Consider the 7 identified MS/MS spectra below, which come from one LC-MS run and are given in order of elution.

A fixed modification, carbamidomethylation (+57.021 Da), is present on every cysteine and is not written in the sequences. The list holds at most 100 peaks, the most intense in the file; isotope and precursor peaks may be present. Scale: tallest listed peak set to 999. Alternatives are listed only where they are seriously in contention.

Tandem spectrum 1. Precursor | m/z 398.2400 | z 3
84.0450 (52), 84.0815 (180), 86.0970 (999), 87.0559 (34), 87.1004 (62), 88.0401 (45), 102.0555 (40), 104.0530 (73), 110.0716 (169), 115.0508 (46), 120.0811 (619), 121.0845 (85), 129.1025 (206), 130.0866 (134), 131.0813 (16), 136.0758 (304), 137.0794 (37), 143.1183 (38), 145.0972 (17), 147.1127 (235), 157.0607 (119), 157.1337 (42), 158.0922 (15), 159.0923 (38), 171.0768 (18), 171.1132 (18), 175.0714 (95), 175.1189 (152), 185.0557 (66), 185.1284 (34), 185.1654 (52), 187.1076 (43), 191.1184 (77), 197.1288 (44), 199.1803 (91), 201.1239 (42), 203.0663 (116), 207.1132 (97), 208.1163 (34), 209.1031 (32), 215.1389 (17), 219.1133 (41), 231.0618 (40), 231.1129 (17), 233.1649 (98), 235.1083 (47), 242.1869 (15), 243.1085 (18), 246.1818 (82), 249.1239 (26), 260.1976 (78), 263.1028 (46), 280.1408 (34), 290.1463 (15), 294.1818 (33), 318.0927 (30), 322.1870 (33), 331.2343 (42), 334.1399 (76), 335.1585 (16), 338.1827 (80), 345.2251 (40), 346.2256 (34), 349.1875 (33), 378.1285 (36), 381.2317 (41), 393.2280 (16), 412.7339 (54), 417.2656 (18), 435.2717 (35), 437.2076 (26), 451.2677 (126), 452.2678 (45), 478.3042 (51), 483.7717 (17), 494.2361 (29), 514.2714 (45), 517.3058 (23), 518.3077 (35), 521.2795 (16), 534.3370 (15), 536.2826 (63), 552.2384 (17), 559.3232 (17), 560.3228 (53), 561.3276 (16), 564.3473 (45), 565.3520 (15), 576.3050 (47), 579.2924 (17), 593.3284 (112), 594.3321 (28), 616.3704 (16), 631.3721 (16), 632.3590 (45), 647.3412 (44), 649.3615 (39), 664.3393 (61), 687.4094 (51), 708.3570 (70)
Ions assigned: y1 at 147.1127, y2 at 246.1818, y6 at 616.3704, y7 at 687.4094, y8++ at 412.7339, y10++ at 483.7717, y1-H2O at 129.1025, y1-NH3 at 130.0866, a2 at 199.1803, int(AAH) at 280.1408, int(LAAH) at 393.2280, E-H2O immonium at 84.0450, K-NH3 immonium at 84.0815, L/I immonium at 86.0970, E immonium at 102.0555, H immonium at 110.0716, L/I immonium isotope at 87.1004
Possible identities:
  ILAAHAGLAEVK, probability 99%

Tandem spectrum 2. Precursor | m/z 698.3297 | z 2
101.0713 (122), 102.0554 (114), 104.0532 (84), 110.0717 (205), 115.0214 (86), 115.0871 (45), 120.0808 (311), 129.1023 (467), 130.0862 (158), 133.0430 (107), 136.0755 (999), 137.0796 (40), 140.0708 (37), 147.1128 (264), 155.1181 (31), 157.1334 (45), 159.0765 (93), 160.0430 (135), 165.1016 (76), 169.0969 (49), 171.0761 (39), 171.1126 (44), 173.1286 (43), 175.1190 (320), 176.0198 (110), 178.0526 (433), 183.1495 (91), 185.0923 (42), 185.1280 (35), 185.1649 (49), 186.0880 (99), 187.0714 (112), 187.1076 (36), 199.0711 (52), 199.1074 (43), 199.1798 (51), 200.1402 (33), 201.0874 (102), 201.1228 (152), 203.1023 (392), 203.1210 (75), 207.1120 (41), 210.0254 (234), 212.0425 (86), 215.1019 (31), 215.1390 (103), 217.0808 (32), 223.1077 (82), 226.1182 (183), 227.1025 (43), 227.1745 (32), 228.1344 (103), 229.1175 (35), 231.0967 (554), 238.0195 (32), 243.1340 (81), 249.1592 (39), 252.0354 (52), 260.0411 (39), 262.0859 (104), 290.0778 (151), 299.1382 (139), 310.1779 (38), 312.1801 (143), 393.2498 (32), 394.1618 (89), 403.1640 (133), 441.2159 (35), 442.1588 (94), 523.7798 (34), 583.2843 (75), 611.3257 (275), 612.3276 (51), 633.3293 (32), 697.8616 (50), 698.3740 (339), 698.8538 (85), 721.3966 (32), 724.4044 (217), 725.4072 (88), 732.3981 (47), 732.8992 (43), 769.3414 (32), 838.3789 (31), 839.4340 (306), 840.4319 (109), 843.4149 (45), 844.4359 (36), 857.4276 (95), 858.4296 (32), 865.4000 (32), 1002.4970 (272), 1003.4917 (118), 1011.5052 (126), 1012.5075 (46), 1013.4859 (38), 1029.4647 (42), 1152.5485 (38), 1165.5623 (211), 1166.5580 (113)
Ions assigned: y1 at 175.1190, y2 at 312.1801, y3 at 441.2159, y5 at 611.3257, y6 at 724.4044, y7 at 839.4340, y8 at 1002.4970, y9 at 1165.5623, y9++ at 583.2843, b2 at 231.0967, b3 at 394.1618, a2 at 203.1023, int(YYD) at 442.1588, E immonium at 102.0554, H immonium at 110.0717, Y immonium at 136.0755, Y immonium isotope at 137.0796, y5 isotope at 612.3276, y6 isotope at 725.4072, y7 isotope at 840.4319, y8 isotope at 1003.4917, y9 isotope at 1166.5580
Possible identities:
  TEYYDLGLEHR, probability 99%

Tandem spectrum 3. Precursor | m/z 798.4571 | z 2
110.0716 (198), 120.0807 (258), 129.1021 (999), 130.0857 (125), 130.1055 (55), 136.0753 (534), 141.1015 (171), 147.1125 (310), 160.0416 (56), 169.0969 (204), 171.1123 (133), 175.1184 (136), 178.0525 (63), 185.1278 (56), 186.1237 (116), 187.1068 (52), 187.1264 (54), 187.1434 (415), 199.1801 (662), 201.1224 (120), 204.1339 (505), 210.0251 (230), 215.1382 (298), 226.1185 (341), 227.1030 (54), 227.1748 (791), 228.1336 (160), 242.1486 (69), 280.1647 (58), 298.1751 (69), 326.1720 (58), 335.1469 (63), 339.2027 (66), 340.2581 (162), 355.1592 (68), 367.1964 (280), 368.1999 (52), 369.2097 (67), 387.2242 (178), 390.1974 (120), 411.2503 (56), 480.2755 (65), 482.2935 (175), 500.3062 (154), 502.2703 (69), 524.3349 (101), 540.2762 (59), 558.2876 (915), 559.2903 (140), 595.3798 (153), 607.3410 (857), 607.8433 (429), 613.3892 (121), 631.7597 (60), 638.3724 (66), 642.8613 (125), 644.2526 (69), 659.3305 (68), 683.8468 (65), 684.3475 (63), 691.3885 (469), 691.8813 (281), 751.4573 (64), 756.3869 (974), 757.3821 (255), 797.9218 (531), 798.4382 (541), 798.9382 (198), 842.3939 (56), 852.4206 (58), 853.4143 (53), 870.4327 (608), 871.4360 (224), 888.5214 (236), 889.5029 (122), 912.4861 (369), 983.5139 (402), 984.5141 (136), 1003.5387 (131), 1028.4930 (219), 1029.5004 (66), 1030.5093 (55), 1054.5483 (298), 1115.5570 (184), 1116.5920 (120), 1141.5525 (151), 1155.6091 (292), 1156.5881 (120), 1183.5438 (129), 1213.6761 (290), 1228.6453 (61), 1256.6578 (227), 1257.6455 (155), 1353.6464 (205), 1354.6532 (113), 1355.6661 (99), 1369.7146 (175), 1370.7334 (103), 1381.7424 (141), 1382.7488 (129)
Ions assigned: y1 at 175.1184, y3 at 411.2503, y4 at 524.3349, y5 at 638.3724, y6 at 751.4573, y7 at 888.5214, y8 at 1003.5387, y8++ at 502.2703, y10 at 1213.6761, y10++ at 607.3410, y11++ at 642.8613, y12 at 1381.7424, y12++ at 691.3885, b2 at 215.1382, b5 at 480.2755, b10-H2O at 1054.5483, a2 at 187.1434, int(PLD) at 326.1720, H immonium at 110.0716, y10++ isotope at 607.8433, y12 isotope at 1382.7488
Possible identities:
  TLPAPLDHINLHVR, probability 99%

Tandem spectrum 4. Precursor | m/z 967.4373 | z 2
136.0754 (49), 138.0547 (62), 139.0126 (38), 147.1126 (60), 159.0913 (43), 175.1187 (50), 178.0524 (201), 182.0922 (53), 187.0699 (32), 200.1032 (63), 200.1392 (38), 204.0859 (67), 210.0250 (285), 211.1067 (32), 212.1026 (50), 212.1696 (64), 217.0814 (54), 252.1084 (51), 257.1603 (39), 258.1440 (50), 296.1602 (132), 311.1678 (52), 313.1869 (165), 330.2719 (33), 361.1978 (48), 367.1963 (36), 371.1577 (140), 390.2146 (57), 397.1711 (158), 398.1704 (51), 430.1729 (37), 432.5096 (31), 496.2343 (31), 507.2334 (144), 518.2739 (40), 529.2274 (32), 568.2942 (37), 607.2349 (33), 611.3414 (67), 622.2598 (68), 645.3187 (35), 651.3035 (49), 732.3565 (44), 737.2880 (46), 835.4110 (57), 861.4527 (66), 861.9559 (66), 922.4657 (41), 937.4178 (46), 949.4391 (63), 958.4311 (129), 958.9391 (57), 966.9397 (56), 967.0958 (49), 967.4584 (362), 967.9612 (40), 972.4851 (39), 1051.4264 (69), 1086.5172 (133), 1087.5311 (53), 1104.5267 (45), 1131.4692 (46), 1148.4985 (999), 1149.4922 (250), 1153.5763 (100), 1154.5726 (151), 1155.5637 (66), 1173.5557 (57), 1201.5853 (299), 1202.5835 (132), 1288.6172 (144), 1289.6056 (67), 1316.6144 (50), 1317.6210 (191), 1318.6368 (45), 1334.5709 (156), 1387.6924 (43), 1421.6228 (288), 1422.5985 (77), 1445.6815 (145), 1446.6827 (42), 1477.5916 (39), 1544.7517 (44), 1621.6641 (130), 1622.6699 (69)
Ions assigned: y1 at 175.1187, y4 at 507.2334, y5 at 622.2598, y6 at 737.2880, y10 at 1148.4985, y11 at 1334.5709, y12 at 1421.6228, b2 at 200.1032, b3 at 313.1869, y10-NH3 at 1131.4692, b2-H2O at 182.0922, b3-NH3 at 296.1602, b4-NH3 at 367.1963, b5-NH3 at 496.2343, prec-H2O++ at 958.4311, int(PN) at 212.1026, int(ES) at 217.0814, W immonium at 159.0913, prec-H2O++ isotope at 958.9391, y10 isotope at 1149.4922
Possible identities:
  QAIAESWPNSLDDTCAR, probability 99%

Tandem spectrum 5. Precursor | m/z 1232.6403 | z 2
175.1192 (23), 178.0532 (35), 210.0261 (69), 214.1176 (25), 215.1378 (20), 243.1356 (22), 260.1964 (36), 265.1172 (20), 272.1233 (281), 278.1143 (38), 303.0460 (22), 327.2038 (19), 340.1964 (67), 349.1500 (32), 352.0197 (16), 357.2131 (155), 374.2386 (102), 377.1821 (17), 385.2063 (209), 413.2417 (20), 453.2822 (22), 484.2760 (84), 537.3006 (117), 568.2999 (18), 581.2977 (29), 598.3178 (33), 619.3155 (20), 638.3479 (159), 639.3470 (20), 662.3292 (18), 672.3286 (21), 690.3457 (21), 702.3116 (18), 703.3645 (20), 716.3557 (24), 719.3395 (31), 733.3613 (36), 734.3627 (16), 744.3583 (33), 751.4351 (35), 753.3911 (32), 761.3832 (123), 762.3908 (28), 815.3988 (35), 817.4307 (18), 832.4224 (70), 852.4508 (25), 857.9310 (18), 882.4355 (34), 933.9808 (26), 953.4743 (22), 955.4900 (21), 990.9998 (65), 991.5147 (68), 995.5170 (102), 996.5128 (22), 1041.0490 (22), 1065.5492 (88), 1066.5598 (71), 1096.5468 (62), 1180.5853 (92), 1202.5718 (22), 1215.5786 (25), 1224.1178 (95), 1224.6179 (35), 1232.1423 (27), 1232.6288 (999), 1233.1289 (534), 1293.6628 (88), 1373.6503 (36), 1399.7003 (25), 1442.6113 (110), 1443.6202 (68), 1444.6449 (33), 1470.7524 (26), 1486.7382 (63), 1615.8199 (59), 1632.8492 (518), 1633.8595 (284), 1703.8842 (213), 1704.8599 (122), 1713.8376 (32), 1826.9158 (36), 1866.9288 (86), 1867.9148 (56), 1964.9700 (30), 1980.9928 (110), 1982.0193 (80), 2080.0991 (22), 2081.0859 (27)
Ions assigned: y2 at 260.1964, y3 at 374.2386, y4 at 537.3006, y5 at 638.3479, y6 at 751.4351, y9 at 1065.5492, y10 at 1180.5853, y11 at 1293.6628, y14 at 1632.8492, y15 at 1703.8842, y15++ at 852.4508, y16 at 1866.9288, y16++ at 933.9808, y17 at 1980.9928, y17++ at 990.9998, b3 at 272.1233, b4 at 385.2063, b5 at 484.2760, b6 at 598.3178, b7 at 761.3832, b8 at 832.4224, b13 at 1399.7003, b14 at 1470.7524, b16 at 1713.8376, b17 at 1826.9158, y3-NH3 at 357.2131, y14-NH3 at 1615.8199, b6-NH3 at 581.2977, b7-NH3 at 744.3583, b8-NH3 at 815.3988, b18-H2O++ at 955.4900, prec-NH3++ at 1224.1178, prec++ at 1232.6288, int(VN) at 214.1176, int(IT) at 215.1378, int(TY) at 265.1172, int(NY) at 278.1143, int(IVN) at 327.2038, int(PNK) at 340.1964, int(NYA) at 349.1500, int(VNY) at 377.1821, int(PNKL) at 453.2822, int(PNKLDA) at 639.3470, b7 isotope at 762.3908, y9 isotope at 1066.5598, prec-NH3++ isotope at 1224.6179, prec++ isotope at 1233.1289, y14 isotope at 1633.8595
Possible identities:
  AAEIVNYAPNKLDANEITYNIK, probability 99%

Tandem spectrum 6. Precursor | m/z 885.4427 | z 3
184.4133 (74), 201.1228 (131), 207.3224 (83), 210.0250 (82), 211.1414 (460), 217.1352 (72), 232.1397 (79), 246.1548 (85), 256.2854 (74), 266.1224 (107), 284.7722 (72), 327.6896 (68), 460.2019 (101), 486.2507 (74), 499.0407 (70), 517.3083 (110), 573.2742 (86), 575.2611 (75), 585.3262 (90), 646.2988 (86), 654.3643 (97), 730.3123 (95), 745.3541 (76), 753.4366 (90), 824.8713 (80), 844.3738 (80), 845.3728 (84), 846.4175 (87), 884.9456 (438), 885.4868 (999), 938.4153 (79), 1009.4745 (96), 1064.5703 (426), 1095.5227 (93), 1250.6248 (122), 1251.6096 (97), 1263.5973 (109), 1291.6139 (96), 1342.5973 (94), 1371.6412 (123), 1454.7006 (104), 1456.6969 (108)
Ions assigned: y2 at 232.1397, y5 at 517.3083, y6 at 654.3643, y6++ at 327.6896, y7 at 753.4366, y10 at 1064.5703, y14 at 1456.6969, y24++ at 1263.5973, b4 at 486.2507, b5 at 585.3262
Possible identities:
  KLEDVIGPSMQGGDYPDVVHLATGR, probability 90%

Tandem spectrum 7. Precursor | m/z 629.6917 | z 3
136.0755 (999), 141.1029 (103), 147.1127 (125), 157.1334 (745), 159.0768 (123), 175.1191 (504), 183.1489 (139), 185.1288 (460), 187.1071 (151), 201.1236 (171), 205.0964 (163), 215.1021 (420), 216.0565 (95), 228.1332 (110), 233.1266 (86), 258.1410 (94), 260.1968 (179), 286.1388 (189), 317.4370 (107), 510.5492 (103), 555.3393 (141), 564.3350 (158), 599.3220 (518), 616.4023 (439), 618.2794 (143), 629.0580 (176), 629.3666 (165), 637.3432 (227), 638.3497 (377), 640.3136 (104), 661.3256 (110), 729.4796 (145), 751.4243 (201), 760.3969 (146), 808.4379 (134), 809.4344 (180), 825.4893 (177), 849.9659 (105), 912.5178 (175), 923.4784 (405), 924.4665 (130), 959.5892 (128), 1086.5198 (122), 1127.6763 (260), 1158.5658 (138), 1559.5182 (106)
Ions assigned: y1 at 147.1127, y2 at 260.1968, y6 at 616.4023, y7 at 729.4796, y11 at 1127.6763, y11++ at 564.3350, b2 at 205.0964, b7 at 661.3256, b8 at 760.3969, b12 at 1158.5658, y11-H2O++ at 555.3393
Possible identities:
  FGGTLANVPATELGSIVIK, probability 90%

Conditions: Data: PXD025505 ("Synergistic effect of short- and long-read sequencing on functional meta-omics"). Sample conditions: organism: human gut metagenome; material: feces; clinical group: healthy; extract: protein fraction from sequential DNA/RNA/protein extraction, in-gel tryptic digest. The sample was digested using trypsin. Data were collected on Q Exactive HF.